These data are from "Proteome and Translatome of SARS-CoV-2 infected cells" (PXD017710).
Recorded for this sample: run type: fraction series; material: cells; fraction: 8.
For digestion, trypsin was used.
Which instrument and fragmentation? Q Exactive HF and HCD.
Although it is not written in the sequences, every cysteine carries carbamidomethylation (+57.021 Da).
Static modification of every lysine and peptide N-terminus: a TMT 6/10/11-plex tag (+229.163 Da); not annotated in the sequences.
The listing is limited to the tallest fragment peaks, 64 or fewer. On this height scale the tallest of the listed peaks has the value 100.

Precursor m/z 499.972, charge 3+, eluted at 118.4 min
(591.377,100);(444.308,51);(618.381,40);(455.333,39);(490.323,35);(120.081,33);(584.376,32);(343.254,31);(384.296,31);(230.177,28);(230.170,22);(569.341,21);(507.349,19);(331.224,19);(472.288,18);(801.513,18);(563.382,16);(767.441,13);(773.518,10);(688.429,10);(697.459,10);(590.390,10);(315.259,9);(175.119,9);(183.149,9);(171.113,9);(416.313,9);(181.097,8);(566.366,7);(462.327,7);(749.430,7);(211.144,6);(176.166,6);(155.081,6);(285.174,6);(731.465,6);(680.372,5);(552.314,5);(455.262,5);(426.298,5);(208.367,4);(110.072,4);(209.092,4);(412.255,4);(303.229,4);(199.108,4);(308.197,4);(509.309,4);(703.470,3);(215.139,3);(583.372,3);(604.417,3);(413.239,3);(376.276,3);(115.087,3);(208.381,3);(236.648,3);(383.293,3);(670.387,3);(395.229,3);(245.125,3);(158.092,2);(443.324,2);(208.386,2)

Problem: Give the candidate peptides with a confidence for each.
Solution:
  LFQLPTPPLSR (prob. 99%)

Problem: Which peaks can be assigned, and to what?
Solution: immonium F (120.081) | y1-NH3 (158.092) | y1 (175.119) | tag ion (230.170) | y4++ (236.648) | y2-NH3 (245.125) | y5++ (285.174) | internal PPL (308.197) | a1 (315.259) | b1 (343.254) | internal PPLS (395.229) | y4-NH3 (455.262) | a2 (462.327) | y4 (472.288) | b2 (490.323) | y5-NH3 (552.314) | y5 (569.341) | a3 (590.390) | b3 (618.381) | y6 (670.387) | a4 (703.470) | b4 (731.465) | y7-H2O (749.430) | y7 (767.441)